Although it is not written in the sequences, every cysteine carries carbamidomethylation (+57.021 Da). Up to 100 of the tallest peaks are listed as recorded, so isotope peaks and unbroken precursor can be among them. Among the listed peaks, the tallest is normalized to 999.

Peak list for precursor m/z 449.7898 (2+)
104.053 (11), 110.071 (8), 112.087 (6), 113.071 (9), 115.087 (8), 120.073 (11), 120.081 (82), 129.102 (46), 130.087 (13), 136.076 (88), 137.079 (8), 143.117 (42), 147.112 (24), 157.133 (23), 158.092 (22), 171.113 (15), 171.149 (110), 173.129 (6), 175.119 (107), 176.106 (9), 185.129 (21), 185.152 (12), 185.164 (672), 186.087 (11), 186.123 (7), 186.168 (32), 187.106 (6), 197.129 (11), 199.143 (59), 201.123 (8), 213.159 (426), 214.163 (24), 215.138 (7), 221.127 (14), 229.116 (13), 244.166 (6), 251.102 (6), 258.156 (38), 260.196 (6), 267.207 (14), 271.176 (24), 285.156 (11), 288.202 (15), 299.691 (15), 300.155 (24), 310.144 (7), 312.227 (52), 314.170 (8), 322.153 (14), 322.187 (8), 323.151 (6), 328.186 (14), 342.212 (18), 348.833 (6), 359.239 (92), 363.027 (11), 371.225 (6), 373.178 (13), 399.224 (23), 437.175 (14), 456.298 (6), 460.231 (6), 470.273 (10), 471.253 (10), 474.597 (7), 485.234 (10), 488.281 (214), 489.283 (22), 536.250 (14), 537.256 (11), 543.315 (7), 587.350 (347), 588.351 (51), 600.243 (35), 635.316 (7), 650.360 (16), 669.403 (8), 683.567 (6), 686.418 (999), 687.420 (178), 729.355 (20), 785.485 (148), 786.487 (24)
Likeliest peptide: IVVVEAIR (prob. 0.99)
Chemical formula: C41H75N11O11 | Precursor mass error: +0.3 ppm | Explained intensity: 83% | Bonds covered: 7 of 7 | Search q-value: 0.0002 | Organism: Marchantia polymorpha | Precursor neutral mass: 897.565 Da
Peaks accounted for: 112.087 imm R-NH3, 157.133 int(AI-CO), 158.092 y1-NH3, 171.149 int(VV-CO), 175.119 y1, 185.129 int(AI), 185.164 a2, 186.168 a2 13C, 199.143 int(VV), 201.123 int(VE-CO), 213.159 b2, 214.163 b2 13C, 229.116 int(VE), 271.176 y2-NH3, 288.202 y2, 300.155 int(VEA), 312.227 b3, 314.170 int(EAI), 328.186 int(VVE), 342.212 y3-NH3, 359.239 y3, 399.224 int(VVEA), 470.273 y4-H2O, 471.253 y4-NH3, 488.281 y4, 489.283 y4 13C, 587.350 y5, 588.351 y5 13C, 686.418 y6, 687.420 y6 13C, 785.485 y7, 786.487 y7 13C

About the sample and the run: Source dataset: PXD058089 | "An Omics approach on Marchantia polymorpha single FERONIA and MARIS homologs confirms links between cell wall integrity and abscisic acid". Organism of origin: Marchantia polymorpha. Sample details: run type: fraction series; material: thallus with rhizoids; pooled conditions: Tak-1, Tak-2, Mpfer-1, Mpmri-1; extract: strong cation exchange fractionation; fraction: SCX fraction 7. Digestion was done with trypsin. Fragmentation by HCD; spectra measured on Q Exactive Plus.